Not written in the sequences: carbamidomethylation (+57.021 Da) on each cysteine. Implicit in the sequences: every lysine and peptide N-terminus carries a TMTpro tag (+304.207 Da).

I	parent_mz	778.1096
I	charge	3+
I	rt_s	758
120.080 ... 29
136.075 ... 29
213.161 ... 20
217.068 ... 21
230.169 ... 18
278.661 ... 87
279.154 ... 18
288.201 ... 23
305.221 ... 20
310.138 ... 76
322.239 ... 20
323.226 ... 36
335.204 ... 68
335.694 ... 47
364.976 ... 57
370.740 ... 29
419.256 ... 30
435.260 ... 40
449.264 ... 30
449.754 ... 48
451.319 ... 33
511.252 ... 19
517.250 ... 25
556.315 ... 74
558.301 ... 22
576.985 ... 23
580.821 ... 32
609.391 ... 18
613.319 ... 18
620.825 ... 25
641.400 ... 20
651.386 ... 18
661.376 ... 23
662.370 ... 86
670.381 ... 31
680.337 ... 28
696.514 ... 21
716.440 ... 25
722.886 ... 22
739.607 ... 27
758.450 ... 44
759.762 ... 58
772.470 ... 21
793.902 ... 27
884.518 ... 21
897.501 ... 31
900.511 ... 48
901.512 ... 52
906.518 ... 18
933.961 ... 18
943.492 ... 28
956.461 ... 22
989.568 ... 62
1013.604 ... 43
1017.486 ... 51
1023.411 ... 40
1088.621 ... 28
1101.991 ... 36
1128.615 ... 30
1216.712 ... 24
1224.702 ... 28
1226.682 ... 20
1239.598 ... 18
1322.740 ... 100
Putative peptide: unassigned
Precursor neutral mass: 2331.307 Da

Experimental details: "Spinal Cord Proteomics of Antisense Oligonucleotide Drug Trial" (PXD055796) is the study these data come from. Sample organism: Homo sapiens. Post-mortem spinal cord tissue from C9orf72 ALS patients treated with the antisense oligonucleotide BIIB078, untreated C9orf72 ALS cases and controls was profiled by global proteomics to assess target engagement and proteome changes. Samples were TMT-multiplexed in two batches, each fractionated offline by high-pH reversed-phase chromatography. Experimental condition: run type: fraction series; material: spinal cord tissue; extract: high-pH reversed-phase peptide fraction; fraction: 87. enzyme=trypsin. Spectra were acquired by HCD fragmentation; the instrument was Orbitrap Astral.